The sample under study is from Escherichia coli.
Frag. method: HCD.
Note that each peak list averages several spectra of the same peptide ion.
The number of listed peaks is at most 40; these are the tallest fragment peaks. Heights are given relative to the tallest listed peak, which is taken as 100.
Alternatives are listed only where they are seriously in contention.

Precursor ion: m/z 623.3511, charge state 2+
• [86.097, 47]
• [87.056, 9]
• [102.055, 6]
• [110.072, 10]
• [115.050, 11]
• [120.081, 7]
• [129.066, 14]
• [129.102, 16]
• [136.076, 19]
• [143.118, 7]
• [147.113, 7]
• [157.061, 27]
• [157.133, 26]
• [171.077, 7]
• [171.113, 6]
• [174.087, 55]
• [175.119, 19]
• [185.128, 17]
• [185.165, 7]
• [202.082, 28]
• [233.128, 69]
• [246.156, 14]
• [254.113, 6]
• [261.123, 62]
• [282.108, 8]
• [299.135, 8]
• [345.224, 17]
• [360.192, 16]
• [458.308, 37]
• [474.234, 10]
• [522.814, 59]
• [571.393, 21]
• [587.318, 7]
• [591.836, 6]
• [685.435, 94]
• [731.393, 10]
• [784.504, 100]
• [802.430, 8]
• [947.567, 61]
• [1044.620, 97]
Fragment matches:
y1 175.119
y2 246.156
y3 345.224
y4 458.308
y5 571.393
y6 685.435
y7 784.504
y8 947.567
y9 1044.620
y9 2+ 522.814
b2 202.082
b3 299.135
b3-NH3 282.108
a1 87.056
a2 174.087
int(VA-CO) 143.118
int(VA) 171.113
int(PY-CO) 233.128
int(PY) 261.123
int(PYV) 360.192
int(PYVN) 474.234
int(PYVNI) 587.318
immonium L/I 86.097
immonium Y 136.076
Candidate peptides:
#1 NSPYVNILVAR: confident, 99%
Elemental formula: C56H92N16O16
Theoretical neutral mass: 1244.6877 Da
From protein: Lipoprotein 28 (nlpA, P04846)
Taxon: Escherichia coli